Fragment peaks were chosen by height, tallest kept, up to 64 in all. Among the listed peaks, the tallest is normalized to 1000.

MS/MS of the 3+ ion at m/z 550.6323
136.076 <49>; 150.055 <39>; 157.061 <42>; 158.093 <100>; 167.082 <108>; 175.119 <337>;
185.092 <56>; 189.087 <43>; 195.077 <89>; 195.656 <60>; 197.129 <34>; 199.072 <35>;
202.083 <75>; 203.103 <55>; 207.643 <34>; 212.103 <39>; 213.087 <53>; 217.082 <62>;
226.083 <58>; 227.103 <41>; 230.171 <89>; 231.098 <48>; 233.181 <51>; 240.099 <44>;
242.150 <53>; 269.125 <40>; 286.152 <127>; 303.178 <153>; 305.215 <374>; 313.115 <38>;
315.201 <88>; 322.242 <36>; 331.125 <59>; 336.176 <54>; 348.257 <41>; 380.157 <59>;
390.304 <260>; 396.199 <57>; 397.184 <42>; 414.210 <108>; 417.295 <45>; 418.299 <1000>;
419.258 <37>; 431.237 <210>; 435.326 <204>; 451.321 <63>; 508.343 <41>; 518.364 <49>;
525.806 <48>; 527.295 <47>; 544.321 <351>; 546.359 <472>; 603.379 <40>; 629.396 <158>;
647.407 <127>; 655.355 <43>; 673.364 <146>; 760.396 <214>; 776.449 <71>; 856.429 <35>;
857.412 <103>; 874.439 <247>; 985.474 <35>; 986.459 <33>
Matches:
1) [TMTpro]-LQTENSELQQR (confident, 99%)
Formula: C62[13C]7H117N19[15N]2O25
Calculated mass: 1648.8705 Da
Error: +2.8 ppm
Matched intensity: 75%
Bond coverage: 10 of 10
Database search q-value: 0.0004
Taxon: Rattus norvegicus
Precursor neutral mass: 1648.875 Da
Order taken from the database: none
Fragment matches: 158.09 -> y1-NH3 | 175.12 -> y1 | 189.09 -> SE-CO internal | 199.07 -> SE-H2O internal | 202.08 -> NS internal | 203.10 -> TE-CO internal | 213.09 -> TE-H2O internal | 217.08 -> SE internal | 231.10 -> TE internal | 242.15 -> LQ internal | 286.15 -> y2-NH3 | 303.18 -> y2 | 305.22 -> intact tag | 313.12 -> ENS-H2O internal | 331.13 -> ENS internal | 390.30 -> a1 | 414.21 -> y3-NH3 | 418.30 -> b1 | 431.24 -> y3 | 518.36 -> a2 | 527.30 -> y4-NH3 | 544.32 -> y4 | 546.36 -> b2 | 629.40 -> b3-H2O | 647.41 -> b3 | 655.36 -> y5-H2O | 673.36 -> y5 | 760.40 -> y6 | 776.45 -> b4 | 856.43 -> y7-H2O | 857.41 -> y7-NH3 | 874.44 -> y7 | 985.47 -> y8-H2O | 986.46 -> y8-NH3

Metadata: This sample is of Rattus norvegicus origin. Proteins were proteolysed with trypsin. MS/MS on Orbitrap Fusion, fragmentation by HCD.